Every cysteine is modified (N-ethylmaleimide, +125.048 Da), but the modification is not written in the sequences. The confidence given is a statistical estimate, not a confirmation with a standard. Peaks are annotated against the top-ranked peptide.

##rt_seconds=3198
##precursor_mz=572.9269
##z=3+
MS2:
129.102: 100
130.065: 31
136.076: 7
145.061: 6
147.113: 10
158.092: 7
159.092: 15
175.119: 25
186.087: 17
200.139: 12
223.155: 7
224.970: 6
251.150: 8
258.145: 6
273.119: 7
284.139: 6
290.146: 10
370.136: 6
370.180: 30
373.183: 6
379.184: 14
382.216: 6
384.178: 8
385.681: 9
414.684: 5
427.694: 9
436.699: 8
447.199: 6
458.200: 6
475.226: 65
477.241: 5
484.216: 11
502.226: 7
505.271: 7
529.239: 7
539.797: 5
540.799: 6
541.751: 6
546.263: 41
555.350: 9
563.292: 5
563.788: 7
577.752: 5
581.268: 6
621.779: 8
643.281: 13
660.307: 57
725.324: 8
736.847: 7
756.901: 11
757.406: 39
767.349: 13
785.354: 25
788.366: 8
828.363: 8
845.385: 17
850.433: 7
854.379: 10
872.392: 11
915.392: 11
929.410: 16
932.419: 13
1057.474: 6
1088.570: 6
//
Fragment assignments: 175.119 is y1; 290.146 is y2; 475.226 is y4; 546.263 is y5; 660.307 is y6; 788.366 is y7; 845.385 is y8; 932.419 is y9; 373.183 is b3; 502.226 is b4; 785.354 is b6; 872.392 is b7; 436.699 is b7++; 929.410 is b8; 1057.474 is b9; 529.239 is b9++; 621.779 is b11++; 158.092 is y1-NH3; 273.119 is y2-NH3; 458.200 is y4-NH3; 643.281 is y6-NH3; 385.681 is y7-H2O++; 828.363 is y8-NH3; 414.684 is y8-NH3++; 915.392 is y9-NH3; 484.216 is b4-H2O; 581.268 is b5-H2O; 767.349 is b6-H2O; 384.178 is b6-H2O++; 854.379 is b7-H2O; 427.694 is b7-H2O++; 577.752 is b10-NH3++; 145.061 is internal SG; 186.087 is internal GQ; 284.139 is internal PW; 159.092 is W immonium
Plausible peptides: {"ESREPWSGQNAGQDR": "99%"}
Modifications: none
Matched intensity: 57%
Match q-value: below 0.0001
Protein: Protein lingerer (lig, Q86S05)
Neutral mass: 1715.759 Da
Order taken from the database: E1-R3, P5-W6, G12-Q13

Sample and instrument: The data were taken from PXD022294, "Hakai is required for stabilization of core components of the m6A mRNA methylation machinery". Sample origin: Drosophila melanogaster. Conditions of this sample: strain: S2R+; material: cells; genotype: control knockdown (lacZ dsRNA). The digest was prepared with trypsin. Fragment spectra were generated by HCD and measured on Q Exactive Plus.